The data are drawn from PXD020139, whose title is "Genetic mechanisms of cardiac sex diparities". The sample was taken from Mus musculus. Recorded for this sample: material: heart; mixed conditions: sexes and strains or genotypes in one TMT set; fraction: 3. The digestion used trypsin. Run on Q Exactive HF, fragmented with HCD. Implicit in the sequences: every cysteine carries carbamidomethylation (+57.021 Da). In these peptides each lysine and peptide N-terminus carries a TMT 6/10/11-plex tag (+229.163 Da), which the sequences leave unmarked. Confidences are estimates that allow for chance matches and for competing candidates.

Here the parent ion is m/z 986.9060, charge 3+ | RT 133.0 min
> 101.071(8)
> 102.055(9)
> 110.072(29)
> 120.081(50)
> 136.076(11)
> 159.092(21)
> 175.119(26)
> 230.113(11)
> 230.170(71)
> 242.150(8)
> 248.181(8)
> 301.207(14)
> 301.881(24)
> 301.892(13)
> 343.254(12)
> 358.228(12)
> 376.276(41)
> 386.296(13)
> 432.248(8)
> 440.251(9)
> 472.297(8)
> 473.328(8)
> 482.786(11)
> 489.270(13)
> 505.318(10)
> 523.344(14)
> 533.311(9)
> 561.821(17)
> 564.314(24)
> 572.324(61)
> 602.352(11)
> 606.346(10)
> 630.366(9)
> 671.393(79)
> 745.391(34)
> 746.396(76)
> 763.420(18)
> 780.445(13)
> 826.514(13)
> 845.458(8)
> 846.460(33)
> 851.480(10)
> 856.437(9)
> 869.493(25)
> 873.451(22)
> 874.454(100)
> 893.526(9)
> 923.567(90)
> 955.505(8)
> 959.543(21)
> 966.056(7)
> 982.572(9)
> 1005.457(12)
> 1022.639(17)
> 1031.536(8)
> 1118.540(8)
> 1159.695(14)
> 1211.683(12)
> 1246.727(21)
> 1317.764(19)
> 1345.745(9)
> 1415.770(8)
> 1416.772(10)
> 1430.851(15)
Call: QVDVPTLTGAFGILASHVPTLQVLRP
Confidence: high, 99%
Mods: only the fixed ones
Elemental formula: C133[13C]4H225N34[15N]O37
Calculated mass: 2957.6905 Da
Mass error: +1.9 ppm
Share of listed intensity explained: 44%
Bonds covered: 14 of 25
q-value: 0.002
Species: Mus musculus
Residues whose order the peaks leave open: V2-D3, P5-T6, T8-A10, F11-G12, T20-P26
Assignments:
> 101.071(8) (imm Q)
> 102.055(9) (?)
> 110.072(29) (imm H)
> 120.081(50) (imm F)
> 136.076(11) (?)
> 159.092(21) (?)
> 175.119(26) (?)
> 230.113(11) (internal TGA)
> 230.170(71) (cleaved tag)
> 242.150(8) (?)
> 248.181(8) (?)
> 301.207(14) (?)
> 301.881(24) (?)
> 301.892(13) (?)
> 343.254(12) (?)
> 358.228(12) (b1)
> 376.276(41) (?)
> 386.296(13) (?)
> 432.248(8) (?)
> 440.251(9) (internal PTLQ)
> 472.297(8) (?)
> 473.328(8) (?)
> 482.786(11) (?)
> 489.270(13) (?)
> 505.318(10) (?)
> 523.344(14) (?)
> 533.311(9) (?)
> 561.821(17) (?)
> 564.314(24) (?)
> 572.324(61) (b3)
> 602.352(11) (?)
> 606.346(10) (?)
> 630.366(9) (?)
> 671.393(79) (b4)
> 745.391(34) (?)
> 746.396(76) (?)
> 763.420(18) (?)
> 780.445(13) (?)
> 826.514(13) (y7)
> 845.458(8) (?)
> 846.460(33) (?)
> 851.480(10) (b6-H2O)
> 856.437(9) (?)
> 869.493(25) (b6)
> 873.451(22) (?)
> 874.454(100) (?)
> 893.526(9) (?)
> 923.567(90) (y8)
> 955.505(8) (?)
> 959.543(21) (?)
> 966.056(7) (?)
> 982.572(9) (b7)
> 1005.457(12) (?)
> 1022.639(17) (y9)
> 1031.536(8) (?)
> 1118.540(8) (?)
> 1159.695(14) (y10)
> 1211.683(12) (b10)
> 1246.727(21) (y11)
> 1317.764(19) (y12)
> 1345.745(9) (?)
> 1415.770(8) (b12)
> 1416.772(10) (b12 M+1)
> 1430.851(15) (y13)